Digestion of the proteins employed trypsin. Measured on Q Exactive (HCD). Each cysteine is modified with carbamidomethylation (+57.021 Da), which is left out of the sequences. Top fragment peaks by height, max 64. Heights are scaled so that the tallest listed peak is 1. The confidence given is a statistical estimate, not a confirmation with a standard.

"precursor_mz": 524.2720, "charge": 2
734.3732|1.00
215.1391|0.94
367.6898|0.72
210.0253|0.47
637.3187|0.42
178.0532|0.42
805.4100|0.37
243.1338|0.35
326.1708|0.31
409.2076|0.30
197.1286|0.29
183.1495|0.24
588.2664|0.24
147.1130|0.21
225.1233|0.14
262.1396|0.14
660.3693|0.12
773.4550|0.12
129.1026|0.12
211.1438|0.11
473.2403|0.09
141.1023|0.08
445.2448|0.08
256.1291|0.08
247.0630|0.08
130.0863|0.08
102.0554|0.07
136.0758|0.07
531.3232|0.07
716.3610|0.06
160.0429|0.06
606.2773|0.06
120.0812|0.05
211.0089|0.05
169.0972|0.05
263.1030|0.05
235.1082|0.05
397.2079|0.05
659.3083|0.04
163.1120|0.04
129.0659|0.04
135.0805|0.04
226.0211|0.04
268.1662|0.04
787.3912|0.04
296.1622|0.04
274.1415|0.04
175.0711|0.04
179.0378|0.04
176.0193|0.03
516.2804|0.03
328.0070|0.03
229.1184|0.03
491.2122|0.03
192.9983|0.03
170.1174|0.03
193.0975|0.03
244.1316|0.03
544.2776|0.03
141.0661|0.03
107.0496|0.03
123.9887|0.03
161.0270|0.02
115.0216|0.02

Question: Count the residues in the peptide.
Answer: It contains 9 residues.

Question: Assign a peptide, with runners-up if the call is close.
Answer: ELAPLDFDK
Estimated confidence: almost certain, 99%
Could also be: none close

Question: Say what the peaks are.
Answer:
102.0554: a1
120.0812: immonium F
129.1026: y1-H2O
130.0863: y1-NH3
141.1023: int(AP-CO)
147.1130: y1
169.0972: int(AP)
183.1495: int(PL-CO)
211.1438: int(PL)
215.1391: a2
225.1233: b2-H2O
229.1184: int(LD)
235.1082: int(DF-CO)
243.1338: b2
244.1316: y2-H2O
262.1396: y2
263.1030: int(DF)
296.1622: b3-H2O
326.1708: int(PLD)
367.6898: y6++
397.2079: int(APLD)
409.2076: y3
473.2403: int(PLDF)
491.2122: int(LDFD)
588.2664: int(PLDFD)
637.3187: y5
716.3610: y6-H2O
734.3732: y6
787.3912: y7-H2O
805.4100: y7
Probable co-eluting peptide: SSVLESLVGR, charge 2, m/z 523.80; its peaks: b2 175.0711, b3 274.1415, y5 531.3232, y6 660.3693, y7 773.4550